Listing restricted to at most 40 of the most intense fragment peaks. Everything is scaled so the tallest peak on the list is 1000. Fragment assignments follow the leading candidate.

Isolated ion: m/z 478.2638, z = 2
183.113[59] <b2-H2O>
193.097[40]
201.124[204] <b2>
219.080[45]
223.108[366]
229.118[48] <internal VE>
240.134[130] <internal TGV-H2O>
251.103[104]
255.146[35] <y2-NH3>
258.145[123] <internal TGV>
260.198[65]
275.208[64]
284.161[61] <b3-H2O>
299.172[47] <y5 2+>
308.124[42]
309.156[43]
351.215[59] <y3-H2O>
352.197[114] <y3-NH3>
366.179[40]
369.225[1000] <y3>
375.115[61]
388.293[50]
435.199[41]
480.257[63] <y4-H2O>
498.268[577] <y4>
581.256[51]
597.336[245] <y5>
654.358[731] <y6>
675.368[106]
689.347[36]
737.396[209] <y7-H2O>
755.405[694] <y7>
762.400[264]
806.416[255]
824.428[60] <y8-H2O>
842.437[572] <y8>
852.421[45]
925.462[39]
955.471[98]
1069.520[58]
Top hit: LSTGVEPPR, 99%
Modifications: none
Formula: C41H70N12O14
Bond coverage: 6 of 8
Protein: Ribosome biogenesis ATPase RIX7 (RIX7, Q07844)
Organism: Saccharomyces cerevisiae
Neutral mass: 954.513 Da
Specificity: one end was not made by the enzyme

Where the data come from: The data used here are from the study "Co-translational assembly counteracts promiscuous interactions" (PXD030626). The sample is from Saccharomyces cerevisiae. Conditions of this sample: material: affinity pull-down eluate. Digestion protease: trypsin. These spectra were measured on Orbitrap Fusion Lumos. Peaks come from MaxQuant's processed lists, in which most multiply charged fragments are given as 1+.